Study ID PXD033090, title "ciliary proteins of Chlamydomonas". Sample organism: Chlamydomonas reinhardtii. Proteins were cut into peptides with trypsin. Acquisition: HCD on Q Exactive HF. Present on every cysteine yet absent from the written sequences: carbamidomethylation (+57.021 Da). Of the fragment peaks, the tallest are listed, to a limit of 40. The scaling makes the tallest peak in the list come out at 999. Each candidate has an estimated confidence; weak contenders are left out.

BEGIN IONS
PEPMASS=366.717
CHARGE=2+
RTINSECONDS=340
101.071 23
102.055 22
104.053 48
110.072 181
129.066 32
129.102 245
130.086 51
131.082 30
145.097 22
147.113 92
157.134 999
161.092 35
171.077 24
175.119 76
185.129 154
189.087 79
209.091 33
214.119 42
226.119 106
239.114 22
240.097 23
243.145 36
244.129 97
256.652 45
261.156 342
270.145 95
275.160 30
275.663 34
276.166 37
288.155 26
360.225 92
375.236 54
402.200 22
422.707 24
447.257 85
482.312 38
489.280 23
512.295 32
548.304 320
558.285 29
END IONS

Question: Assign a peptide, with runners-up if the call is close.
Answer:
* AITSVNK: very strong, 99%

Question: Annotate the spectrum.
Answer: y1-H2O 129.102, y1-NH3 130.086, y1 147.113, a2 157.134, int TS-CO 161.092, int TS-H2O 171.077, b2 185.129, int TS 189.087, int VN 214.119, y2-H2O 243.145, y2-NH3 244.129, y2 261.156, int TSV-H2O 270.145, int TSV 288.155, y3 360.225, int TSVN 402.200, y4 447.257, y5 548.304

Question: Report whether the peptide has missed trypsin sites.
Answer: No site was missed.

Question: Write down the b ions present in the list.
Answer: b2.

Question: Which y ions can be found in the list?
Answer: y1, y2, y3, y4 and y5.